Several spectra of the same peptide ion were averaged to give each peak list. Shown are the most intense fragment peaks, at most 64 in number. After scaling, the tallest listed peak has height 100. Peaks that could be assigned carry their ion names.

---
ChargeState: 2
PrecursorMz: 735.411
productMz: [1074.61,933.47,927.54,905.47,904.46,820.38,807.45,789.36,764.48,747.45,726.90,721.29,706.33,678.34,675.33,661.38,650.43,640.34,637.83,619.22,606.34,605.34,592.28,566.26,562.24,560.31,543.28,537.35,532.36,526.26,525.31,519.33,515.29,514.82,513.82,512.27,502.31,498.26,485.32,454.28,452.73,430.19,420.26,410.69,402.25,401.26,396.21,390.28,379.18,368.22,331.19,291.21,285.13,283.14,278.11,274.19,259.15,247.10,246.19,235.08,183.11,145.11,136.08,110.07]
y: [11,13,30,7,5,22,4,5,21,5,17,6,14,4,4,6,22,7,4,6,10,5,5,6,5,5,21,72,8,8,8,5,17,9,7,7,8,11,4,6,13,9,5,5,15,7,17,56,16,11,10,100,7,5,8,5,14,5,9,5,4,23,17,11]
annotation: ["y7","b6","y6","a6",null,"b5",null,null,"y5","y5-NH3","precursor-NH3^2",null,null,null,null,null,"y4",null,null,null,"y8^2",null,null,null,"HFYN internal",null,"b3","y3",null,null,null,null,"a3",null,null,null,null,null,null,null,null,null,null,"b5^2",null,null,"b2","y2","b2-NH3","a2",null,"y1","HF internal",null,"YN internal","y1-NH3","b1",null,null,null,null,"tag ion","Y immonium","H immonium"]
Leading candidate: (+144.10)-NHFYNIFVK(+144.10)
Confidence: secure
PTMs: an iTRAQ 4-plex tag on the N-terminus and an iTRAQ 4-plex tag on K9
Formula: C66[13C]6H104N16[15N]2O15
Calculated monoisotopic mass: 1468.8071 Da
Explained intensity: 69%

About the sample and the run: Sample source (organism): Plasmodium falciparum. Peptide fragmentation: HCD.